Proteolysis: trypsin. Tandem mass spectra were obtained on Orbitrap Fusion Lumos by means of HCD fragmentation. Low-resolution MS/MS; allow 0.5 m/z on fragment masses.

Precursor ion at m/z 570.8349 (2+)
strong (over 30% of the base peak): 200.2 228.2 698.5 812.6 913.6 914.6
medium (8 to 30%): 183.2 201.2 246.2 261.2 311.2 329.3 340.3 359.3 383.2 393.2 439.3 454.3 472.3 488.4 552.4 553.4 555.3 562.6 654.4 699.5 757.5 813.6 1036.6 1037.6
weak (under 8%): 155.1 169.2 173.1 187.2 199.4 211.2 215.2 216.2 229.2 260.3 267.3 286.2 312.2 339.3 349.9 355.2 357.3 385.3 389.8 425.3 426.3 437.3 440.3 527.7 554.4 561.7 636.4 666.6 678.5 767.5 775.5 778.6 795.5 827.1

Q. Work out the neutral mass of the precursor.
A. 1139.655 Da, the result of (m/z minus 1.00728) times 2.

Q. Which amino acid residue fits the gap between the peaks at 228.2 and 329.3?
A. A difference of 101.1 is observed; it matches threonine (T), residue mass 101.0.

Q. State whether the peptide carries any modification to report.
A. None.

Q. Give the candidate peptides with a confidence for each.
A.
1) NLTNPIEVIK, probability 0.99

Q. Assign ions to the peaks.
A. y2 = 260.3, y3 = 359.3, y4 = 488.4, y6 = 698.5, y6^2+ = 349.9, y7 = 812.6, y8 = 913.6, b2 = 228.2, b3 = 329.3, y7-NH3 = 795.5, b2-NH3 = 211.2, b3-H2O = 311.2, b4-H2O = 425.3, b4-NH3 = 426.3, b6-NH3 = 636.4, a2 = 200.2, y6 iso1 = 699.5, y7 iso1 = 813.6, y8 iso1 = 914.6

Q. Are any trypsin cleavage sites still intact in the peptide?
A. Missed sites: 0.

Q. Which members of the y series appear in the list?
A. y2, y3, y4, y6, y7 and y8.

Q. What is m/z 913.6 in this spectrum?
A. Assignment for m/z 913.6: y8, i.e. the last 8 residues (TNPIEVIK), charge 1+.

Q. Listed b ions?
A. b2 and b3.